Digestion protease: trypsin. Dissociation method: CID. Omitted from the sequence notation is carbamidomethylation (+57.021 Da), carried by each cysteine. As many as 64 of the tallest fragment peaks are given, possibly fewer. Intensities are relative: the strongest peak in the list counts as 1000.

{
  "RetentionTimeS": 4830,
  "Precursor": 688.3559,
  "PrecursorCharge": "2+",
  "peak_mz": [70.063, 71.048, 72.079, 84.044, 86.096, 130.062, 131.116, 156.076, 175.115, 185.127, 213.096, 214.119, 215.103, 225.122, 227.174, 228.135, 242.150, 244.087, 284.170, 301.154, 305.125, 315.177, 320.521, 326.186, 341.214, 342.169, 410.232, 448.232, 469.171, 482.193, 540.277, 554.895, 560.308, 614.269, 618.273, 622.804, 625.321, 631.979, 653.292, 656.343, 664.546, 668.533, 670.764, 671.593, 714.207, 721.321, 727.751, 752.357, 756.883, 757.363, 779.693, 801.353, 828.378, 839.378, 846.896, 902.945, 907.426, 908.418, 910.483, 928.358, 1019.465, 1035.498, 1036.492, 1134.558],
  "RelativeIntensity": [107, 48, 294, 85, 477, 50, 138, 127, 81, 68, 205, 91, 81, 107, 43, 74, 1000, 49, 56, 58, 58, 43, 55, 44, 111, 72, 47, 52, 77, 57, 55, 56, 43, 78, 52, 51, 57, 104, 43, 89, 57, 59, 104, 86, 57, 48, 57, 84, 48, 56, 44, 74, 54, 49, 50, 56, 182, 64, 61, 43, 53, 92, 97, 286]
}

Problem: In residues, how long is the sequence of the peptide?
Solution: The peptide is 12 residues long.

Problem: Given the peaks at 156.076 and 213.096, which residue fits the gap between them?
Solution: For a gap of 57.020, the match is glycine (G), with residue mass 57.021.

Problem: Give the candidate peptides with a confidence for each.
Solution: LQVQGFYDVLGH (99%)

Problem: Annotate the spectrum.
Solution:
72.08	immonium V
84.04	immonium Q-NH3
86.10	immonium L/I
156.08	y1
213.10	y2
215.10	int DV
225.12	b2-NH3
228.14	int QV
242.15	b2
326.19	y3
341.21	b3
540.28	y5
622.80	y11-H2O++
656.34	b6-NH3
907.43	y8
1035.50	y9
1036.49	y9 iso1
1134.56	y10

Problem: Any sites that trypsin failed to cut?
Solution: No missed sites.

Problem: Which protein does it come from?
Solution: HEAT repeat domain-containing protein (HFX_1018, I3R3C6), residues 199 to 210.

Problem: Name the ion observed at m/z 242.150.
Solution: What appears at m/z 242.150 is b2, namely the first 2 residues (LQ), charge 1+.

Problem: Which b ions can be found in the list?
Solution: b2 and b3.